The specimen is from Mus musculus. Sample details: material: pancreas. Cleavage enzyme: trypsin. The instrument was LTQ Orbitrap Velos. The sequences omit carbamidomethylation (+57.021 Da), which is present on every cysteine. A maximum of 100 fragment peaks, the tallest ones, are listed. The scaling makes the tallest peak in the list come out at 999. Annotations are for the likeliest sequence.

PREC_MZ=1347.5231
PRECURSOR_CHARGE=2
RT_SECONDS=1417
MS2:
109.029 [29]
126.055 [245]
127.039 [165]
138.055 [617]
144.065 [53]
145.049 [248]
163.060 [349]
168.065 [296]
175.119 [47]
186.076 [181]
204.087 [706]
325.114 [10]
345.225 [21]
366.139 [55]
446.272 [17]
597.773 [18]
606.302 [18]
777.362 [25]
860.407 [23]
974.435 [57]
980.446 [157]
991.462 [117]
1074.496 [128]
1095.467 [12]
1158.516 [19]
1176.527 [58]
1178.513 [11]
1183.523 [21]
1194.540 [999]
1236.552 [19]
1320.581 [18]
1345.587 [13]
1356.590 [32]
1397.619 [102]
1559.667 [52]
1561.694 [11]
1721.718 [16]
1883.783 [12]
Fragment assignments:
* 175.119 = y1
* 345.225 = y3
* 446.272 = y4
* 606.302 = y5
* 777.362 = y7
* 138.055 = HexNAc fragment oxonium
* 144.065 = HexNAc fragment oxonium
* 168.065 = HexNAc-2H2O oxonium
* 186.076 = HexNAc-H2O oxonium
* 204.087 = HexNAc oxonium
* 366.139 = HexHexNAc oxonium
* 597.773 = Y1++
* 991.462 = Y0
* 1194.540 = Y1
* 1397.619 = Y2
* 1559.667 = Y3
* 1721.718 = Y4
* 1883.783 = Y5
Proposed sequence: VDGN(HexNAc2Hex8)CTGLR - 0.90
Modified residues: an N-glycan of composition HexNAc2Hex8 on N4
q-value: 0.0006
Neutral mass: 2693.032 Da
Order taken from the database: V1-D2, G3-N4, G7-L8